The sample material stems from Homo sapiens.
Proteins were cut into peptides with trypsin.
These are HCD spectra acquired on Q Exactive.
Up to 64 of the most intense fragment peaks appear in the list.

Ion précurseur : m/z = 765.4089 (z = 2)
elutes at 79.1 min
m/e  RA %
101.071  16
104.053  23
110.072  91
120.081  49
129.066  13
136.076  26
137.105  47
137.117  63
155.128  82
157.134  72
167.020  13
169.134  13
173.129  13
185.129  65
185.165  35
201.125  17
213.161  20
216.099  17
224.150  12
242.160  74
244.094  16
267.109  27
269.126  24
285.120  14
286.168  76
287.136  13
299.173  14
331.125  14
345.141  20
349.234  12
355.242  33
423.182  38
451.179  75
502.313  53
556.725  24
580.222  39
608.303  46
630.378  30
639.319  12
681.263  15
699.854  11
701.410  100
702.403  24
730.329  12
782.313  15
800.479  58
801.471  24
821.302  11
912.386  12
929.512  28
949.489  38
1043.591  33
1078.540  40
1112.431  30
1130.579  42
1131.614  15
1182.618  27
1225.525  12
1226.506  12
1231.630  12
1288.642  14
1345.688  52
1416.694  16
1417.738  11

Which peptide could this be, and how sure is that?
IAGGTSNEVAQFLSK[+8.0142]
Chance of being right: 0.99

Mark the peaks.
mz,ion
155.128,y1 +K[+8.0142]
242.160,y2 +S
355.242,y3 +L
502.313,y4 +F
630.378,y5 +Q
701.410,y6 +A
800.479,y7 +V
929.512,y8 +E
1130.579,y10 +SN
1231.630,y11 +T
1345.688,y13 +GG
1416.694,y14 +A
185.129,b2 +IA
299.173,b4 +GG
730.329,b8
1288.642,b13
137.117,y1-H2O
224.150,y2-H2O
699.854,y14-H2O 2+
157.134,a2
129.066,int(AG)
173.129,int(LS-CO)
201.125,int(LS)
216.099,int(GGT)
244.094,int(NE)
287.136,int(AGGT)
331.125,int(SNE)
101.071,imm(Q)
120.081,imm(F)

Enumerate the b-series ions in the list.
b2, b4, b8 and b13.

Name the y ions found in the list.
y1, y2, y3, y4, y5, y6, y7, y8, y10, y11, y13 and y14.

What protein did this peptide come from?
Epithelial splicing regulatory protein 1 (ESRP1, Q6NXG1), residues 308 to 322.

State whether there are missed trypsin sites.
Missed sites: 0.